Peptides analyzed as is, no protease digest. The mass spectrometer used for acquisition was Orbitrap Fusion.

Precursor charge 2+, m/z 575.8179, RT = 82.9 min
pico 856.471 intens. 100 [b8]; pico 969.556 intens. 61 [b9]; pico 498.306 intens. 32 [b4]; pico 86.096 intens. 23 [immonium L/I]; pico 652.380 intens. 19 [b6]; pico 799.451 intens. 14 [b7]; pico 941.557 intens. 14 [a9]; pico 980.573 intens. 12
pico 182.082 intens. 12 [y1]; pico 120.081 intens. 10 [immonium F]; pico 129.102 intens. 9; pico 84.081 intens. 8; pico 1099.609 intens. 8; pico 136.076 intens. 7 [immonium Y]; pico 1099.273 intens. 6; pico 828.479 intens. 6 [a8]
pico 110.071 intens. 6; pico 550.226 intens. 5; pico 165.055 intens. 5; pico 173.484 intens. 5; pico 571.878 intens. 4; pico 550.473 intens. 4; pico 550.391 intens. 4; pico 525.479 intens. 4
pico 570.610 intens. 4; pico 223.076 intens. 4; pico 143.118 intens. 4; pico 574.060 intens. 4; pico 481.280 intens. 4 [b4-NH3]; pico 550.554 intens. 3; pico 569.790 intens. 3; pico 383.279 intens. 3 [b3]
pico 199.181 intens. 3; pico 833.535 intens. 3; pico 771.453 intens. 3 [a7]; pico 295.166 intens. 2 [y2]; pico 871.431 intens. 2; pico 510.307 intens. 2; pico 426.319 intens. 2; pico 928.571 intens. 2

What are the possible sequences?
RLIDPGFGIY - very strong

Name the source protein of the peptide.
E3 ubiquitin-protein ligase UHRF2 (UHRF2, Q96PU4), residues 118 to 127.